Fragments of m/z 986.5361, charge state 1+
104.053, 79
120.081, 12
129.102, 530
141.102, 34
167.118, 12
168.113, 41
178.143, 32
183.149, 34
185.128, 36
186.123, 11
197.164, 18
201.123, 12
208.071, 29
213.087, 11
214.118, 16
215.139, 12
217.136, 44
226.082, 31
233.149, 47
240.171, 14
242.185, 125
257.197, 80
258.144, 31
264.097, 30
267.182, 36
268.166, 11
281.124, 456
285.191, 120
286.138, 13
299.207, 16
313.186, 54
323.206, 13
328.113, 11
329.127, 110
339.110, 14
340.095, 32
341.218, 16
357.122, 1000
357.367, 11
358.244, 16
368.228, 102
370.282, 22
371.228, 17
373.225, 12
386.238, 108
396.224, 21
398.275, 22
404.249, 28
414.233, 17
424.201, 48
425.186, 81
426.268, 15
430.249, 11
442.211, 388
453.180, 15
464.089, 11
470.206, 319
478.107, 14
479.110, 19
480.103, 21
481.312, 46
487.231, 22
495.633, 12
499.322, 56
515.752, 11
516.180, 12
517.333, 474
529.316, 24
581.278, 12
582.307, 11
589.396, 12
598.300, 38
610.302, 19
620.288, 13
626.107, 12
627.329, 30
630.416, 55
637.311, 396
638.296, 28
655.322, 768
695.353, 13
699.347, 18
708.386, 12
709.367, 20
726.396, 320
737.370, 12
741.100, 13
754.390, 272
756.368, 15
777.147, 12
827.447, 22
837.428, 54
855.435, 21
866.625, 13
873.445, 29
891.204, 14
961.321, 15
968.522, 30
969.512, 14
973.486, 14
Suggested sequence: [Gln->pyro-Glu]-QNMIKGVTL
Posterior probability: 99%
Other candidates: -
Calculated mass: 985.5267 Da
Precursor mass error: +2.2 ppm
Share of listed intensity explained: 68%
Bond coverage: 7 of 8
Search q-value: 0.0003
Source protein: Large ribosomal subunit protein uL6 (RPL9, P32969)
Residues: 78-86
Peak labels:
- M immonium, 104.053
- int KG, 186.123
- int VT, 201.123
- y2-H2O, 215.139
- b2, 226.082
- y2, 233.149
- int IK, 242.185
- int GVT, 258.144
- int KGV, 285.191
- int IKG, 299.207
- a3, 329.127
- b3, 357.122
- y4-H2O, 371.228
- int MIK, 373.225
- int KGVT, 386.238
- int IKGV, 398.275
- int MIKG, 430.249
- a4, 442.211
- b4-NH3, 453.180
- b4, 470.206
- y5-H2O, 499.322
- y5, 517.333
- b5-NH3, 581.278
- b5, 598.300
- a6, 627.329
- y6, 630.416
- b6-H2O, 637.311
- b6-NH3, 638.296
- b6, 655.322
- a7, 726.396
- b7-NH3, 737.370
- b7, 754.390
- a8, 827.447
- b8-H2O, 837.428
- b8, 855.435
- precursor-H2O, 968.522
- precursor-NH3, 969.512

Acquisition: Sample source (organism): Homo sapiens. The sample: strain: C8166; material: T cell line cells; treatment: uninfected; extract: HLA class I-bound peptides (W6/32 immunoprecipitation). Sample preparation did not include digestion with a protease. Measured on Orbitrap Fusion Lumos.